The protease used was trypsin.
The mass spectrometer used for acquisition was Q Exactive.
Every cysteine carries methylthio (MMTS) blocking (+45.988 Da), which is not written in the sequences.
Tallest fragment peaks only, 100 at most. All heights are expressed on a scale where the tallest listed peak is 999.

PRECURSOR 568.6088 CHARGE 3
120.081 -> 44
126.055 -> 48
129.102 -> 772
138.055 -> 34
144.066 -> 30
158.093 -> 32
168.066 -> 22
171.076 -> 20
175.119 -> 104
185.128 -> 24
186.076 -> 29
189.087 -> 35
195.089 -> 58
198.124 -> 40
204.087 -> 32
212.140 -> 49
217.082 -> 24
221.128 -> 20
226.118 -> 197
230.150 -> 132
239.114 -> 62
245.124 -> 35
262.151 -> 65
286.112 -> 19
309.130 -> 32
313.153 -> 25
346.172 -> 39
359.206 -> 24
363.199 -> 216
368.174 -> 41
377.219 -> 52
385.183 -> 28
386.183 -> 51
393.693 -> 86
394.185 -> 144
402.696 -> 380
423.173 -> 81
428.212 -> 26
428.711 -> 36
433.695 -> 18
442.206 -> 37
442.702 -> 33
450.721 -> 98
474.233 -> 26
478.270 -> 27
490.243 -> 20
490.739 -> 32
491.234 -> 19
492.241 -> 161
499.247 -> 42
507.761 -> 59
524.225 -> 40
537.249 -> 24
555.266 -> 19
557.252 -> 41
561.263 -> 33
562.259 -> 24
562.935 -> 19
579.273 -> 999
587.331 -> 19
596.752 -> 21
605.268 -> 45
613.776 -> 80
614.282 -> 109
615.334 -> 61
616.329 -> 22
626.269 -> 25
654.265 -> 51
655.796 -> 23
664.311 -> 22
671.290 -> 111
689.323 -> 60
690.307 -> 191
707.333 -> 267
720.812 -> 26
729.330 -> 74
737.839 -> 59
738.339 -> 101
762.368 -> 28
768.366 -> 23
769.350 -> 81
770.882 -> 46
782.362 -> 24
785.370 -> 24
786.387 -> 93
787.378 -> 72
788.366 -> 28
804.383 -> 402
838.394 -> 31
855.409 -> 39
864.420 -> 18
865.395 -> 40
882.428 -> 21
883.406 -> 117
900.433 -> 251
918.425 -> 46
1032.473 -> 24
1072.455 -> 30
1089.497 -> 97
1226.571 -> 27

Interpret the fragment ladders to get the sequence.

The precursor ion (m/z 568.6088, charge 3+) has a neutral mass of 1702.805 Da.

Reading from the C-terminal end, the y series starts at water plus a proton (19.018):
y1 175.119: +156.101 = R
y2 262.151: +87.032 = S
y3 363.199: +101.048 = T
y4 492.241: +129.042 = E
y5 579.273: +87.032 = S
y6 707.333: +128.060 = Q
y7 804.383: +97.050 = P
y8 918.425: +114.042 = N
y9 1032.473: +114.048 = N
y10 1089.497: +57.024 = G
The whole peptide (MH+) lies 614.31 above the last y ion, matching a gap (residues unknown)

b fragments, read from the N-terminus, starting with one proton (1.007):
b2 230.150: +229.143 = possibly K + T
b3 377.219: +147.069 = F
b4 478.270: +101.051 = T
b(n) 786.387: +308.117 = a gap (residues unknown)
b(n) 900.433: +114.046 = N

From b 478.270, y 1089.497 and the neutral mass: 137.05 = H

So far the sequence reads {229.143}FTHGNNPQSETSR, with masses in place of the unread parts.

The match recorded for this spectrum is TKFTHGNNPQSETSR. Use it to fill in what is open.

Gap 229.143 -> TK (229.143)
Whole peptide: calculated 1702.802 Da, measured 1702.805.

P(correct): 0.95
Ions assigned: 120.081 imm F; 158.093 y1-NH3; 171.076 internal TS-H2O; 175.119 y1; 189.087 internal TS; 195.089 internal HG; 198.124 internal PQ-CO; 212.140 b2-H2O; 217.082 internal SE; 226.118 internal PQ; 230.150 b2; 239.114 internal TH; 245.124 y2-NH3; 262.151 y2; 286.112 internal GNN; 309.130 internal HGN; 313.153 internal PQS; 346.172 y3-NH3; 359.206 b3-H2O; 363.199 y3; 368.174 internal FTH-H2O; 377.219 b3; 385.183 b7-NH3^2; 386.183 internal FTH; 394.185 y7-NH3^2; 402.696 y7^2; 423.173 internal HGNN; 442.206 b8-NH3^2; 450.721 b8^2; 474.233 y4-H2O; 478.270 b4; 490.243 b9-H2O^2; 492.241 y4; 499.247 b9^2; 561.263 y5-H2O; 562.935 precursor-NH3^3; 579.273 y5; 605.268 y11-NH3^2; 613.776 y11^2; 614.282 y11^2 M+1; 655.796 y12-NH3^2; 689.323 y6-H2O; 690.307 y6-NH3; 707.333 y6; 729.330 y13-NH3^2; 737.839 y13^2; 738.339 y13^2 M+1; 786.387 b7; 804.383 y7; 882.428 b8-H2O; 883.406 b8-NH3; 900.433 b8; 918.425 y8; 1032.473 y9; 1089.497 y10